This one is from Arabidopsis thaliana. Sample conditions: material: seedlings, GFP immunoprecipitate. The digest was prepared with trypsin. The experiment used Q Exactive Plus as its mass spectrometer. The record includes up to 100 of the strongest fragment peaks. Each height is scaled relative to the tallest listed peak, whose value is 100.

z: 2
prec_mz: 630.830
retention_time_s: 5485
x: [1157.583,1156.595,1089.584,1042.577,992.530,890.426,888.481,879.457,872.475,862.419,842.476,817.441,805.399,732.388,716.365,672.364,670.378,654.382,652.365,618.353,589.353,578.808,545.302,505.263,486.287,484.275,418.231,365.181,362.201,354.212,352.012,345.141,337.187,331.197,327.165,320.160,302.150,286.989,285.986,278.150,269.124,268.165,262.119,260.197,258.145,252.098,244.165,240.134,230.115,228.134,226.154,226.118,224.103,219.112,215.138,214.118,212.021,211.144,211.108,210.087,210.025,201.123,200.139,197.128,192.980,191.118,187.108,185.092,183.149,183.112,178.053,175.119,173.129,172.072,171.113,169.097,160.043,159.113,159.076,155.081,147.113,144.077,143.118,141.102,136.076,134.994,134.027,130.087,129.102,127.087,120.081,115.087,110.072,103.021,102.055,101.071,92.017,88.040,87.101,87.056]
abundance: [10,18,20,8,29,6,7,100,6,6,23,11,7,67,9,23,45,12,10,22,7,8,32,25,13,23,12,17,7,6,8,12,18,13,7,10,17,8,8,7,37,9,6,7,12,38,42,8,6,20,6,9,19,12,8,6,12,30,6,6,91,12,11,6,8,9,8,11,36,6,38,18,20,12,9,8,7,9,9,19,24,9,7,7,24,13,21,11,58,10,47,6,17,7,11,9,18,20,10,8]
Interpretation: NGPLFNLSSSPK
Match probability: 99%
Alternative assignments: none close
Chemical formula: C56H89N15O18
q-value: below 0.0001
Precursor neutral mass: 1259.645 Da
Order not fixed by the main ion series: N1-G2, N6-L7
Assigned peaks: y8 = 879.457, y7 = 732.388, y1-H2O = 129.102, imm F = 120.081, y2 = 244.165, b3-NH3 = 252.098, b3 = 269.124, y10^2+ = 545.302, y5 = 505.263, y1 = 147.113, y10 = 1089.584, b4-NH3 = 365.181, y3 = 331.197, y4 = 418.231, b2 = 172.072, y1-NH3 = 130.087, a2 = 144.077, int(GPL) = 268.165, a1 = 87.056, y2-H2O = 226.154